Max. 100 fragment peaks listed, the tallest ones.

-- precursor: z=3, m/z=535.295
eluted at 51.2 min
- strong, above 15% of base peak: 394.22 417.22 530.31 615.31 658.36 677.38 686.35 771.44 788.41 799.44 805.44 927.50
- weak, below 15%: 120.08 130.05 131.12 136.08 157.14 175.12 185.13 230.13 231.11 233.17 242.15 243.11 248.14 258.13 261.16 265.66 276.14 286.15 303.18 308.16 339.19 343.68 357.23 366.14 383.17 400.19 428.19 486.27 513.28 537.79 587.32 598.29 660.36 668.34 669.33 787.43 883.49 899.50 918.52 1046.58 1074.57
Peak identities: 120.08 [F immonium], 157.14 [internal-AI-CO], 175.12 [y1], 185.13 [internal-AI], 233.17 [internal-FI-CO], 242.15 [internal-IQ], 243.11 [internal-NQ], 248.14 [internal-QF-CO], 261.16 [internal-FI], 265.66 [y4++], 276.14 [internal-QF], 286.15 [y2-NH3], 303.18 [y2], 308.16 [b5++], 339.19 [y5++], 343.68 [b6++], 357.23 [b3], 400.19 [y3-NH3], 417.22 [y3], 486.27 [b4], 513.28 [y4-NH3], 530.31 [y4], 537.79 [b9++], 587.32 [a5], 598.29 [b5-NH3], 615.31 [b5], 658.36 [a6], 660.36 [y5-NH3], 668.34 [b6-H2O], 669.33 [b6-NH3], 677.38 [y5], 686.35 [b6], 771.44 [a7], 788.41 [y6-NH3], 799.44 [b7], 805.44 [y6], 899.50 [a8], 918.52 [y7], 927.50 [b8], 1074.57 [b9]
Potential peptides:
1. RSLEEAIQFINQR (almost certain, 99%)
Formula: C69H114N22O22
Calculated monoisotopic mass: 1602.8478 Da
Taxon: Homo sapiens
Precursor neutral mass: 1602.863 Da
Order not fixed by the main ion series: R1-L3

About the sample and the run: The sample was taken from Homo sapiens. Note that fragmentation was by HCD.